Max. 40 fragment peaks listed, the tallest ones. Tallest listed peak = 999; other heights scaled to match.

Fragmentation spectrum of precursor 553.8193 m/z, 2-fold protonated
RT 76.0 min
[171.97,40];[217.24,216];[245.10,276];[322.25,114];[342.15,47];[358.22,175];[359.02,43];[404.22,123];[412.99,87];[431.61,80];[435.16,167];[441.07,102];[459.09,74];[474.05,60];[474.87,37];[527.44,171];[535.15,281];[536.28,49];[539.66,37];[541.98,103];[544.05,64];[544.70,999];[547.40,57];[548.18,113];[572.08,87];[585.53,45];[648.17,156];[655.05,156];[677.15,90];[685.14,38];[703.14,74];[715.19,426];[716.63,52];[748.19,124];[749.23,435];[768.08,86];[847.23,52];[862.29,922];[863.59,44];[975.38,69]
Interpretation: MLITIMGTVK (high)
Formula: C49H91N11O13S2
Precursor error: +0.1 ppm
Matched intensity: 62%
Species: Mus musculus
Precursor neutral mass: 1105.624 Da
Residues whose order the peaks leave open: G7-K10
Peak assignments: 544.70 prec-H2O++, 862.29 y8, 749.23 y7, 535.15 y5, 245.10 b2, 358.22 b3, 648.17 y6, 404.22 y4, 441.07 b4-H2O, 572.08 b5, 431.61 y8++, 459.09 b4, 703.14 b6, 975.38 y9, 536.28 y5 isotope, 359.02 b3 isotope, 685.14 b6-H2O

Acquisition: The protease used was trypsin. Acquisition: CID on Orbitrap Fusion Lumos. Fragment tolerance: 0.5 m/z.